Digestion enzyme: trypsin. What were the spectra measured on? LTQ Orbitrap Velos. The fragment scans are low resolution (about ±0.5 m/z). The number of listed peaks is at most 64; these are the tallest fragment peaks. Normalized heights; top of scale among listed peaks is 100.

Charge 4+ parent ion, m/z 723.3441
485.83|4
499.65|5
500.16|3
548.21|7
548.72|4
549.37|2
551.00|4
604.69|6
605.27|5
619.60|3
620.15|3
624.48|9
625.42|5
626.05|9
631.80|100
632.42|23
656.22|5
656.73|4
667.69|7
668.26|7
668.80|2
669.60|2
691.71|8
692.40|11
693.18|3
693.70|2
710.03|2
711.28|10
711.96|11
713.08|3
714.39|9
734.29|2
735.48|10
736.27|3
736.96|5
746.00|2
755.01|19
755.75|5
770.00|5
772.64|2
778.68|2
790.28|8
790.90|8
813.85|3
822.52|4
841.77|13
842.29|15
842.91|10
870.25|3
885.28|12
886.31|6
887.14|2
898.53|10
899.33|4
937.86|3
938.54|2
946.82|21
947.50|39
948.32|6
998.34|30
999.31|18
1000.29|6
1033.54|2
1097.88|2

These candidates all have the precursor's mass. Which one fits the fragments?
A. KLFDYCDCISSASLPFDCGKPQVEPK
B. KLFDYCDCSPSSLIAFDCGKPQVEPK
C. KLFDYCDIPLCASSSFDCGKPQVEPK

(C)

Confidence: confident
Marked peaks: 624.48 y11++, 631.80 y18+++, 711.28 y13++, 735.48 b13++, 755.01 y14++, 842.29 y16++, 885.28 b7, 886.31 b7 isotope, 898.53 y17++, 946.82 y18++, 998.34 b8, 999.31 b8 isotope